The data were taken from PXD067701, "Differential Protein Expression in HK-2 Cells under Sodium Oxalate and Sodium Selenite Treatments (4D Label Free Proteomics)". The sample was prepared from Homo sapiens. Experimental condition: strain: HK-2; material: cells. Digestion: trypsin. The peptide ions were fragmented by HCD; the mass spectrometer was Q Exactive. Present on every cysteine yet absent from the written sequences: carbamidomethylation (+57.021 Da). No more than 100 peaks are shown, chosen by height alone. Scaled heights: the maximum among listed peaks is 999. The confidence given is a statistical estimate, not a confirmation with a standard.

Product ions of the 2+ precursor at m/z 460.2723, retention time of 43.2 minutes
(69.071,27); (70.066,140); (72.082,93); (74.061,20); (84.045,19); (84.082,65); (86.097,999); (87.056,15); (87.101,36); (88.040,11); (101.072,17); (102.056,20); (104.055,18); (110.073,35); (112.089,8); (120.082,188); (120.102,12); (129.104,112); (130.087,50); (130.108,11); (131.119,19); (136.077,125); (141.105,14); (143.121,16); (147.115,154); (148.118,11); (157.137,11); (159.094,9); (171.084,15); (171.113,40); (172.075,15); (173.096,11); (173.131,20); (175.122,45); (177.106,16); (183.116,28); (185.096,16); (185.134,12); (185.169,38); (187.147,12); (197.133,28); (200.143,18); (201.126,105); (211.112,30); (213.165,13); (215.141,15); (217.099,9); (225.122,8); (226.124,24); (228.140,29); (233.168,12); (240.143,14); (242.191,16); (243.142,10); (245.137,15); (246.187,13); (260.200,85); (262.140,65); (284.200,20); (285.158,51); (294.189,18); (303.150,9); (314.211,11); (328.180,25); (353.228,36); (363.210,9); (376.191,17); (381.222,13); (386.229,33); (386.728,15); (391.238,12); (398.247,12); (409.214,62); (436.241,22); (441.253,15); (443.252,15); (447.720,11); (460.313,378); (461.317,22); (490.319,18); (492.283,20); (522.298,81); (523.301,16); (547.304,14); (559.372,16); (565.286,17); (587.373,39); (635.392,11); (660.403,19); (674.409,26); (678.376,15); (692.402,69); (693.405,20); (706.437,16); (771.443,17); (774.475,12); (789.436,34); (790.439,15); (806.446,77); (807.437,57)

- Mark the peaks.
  {"147.115": "y1 +K", "262.140": "y2 +D", "409.214": "y3 +F", "522.298": "y4 +I", "806.446": "y7 +GIN", "171.113": "b2 +LG", "284.200": "b3 +I", "398.247": "b4 +N", "129.104": "y1-H2O", "130.087": "y1-NH3", "789.436": "y7-NH3", "381.222": "b4-NH3", "143.121": "a2", "285.158": "GIN internal", "376.191": "IFD internal", "84.082": "Imm-K-NH3", "86.097": "Imm-L/I", "87.056": "Imm-N", "88.040": "Imm-D", "120.082": "Imm-F", "87.101": "Imm-L/I 13C", "130.108": "y1-H2O 13C", "148.118": "y1 13C", "523.301": "y4 13C", "790.439": "y7-NH3 13C"}

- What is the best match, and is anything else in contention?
  LGINIFDK 0.99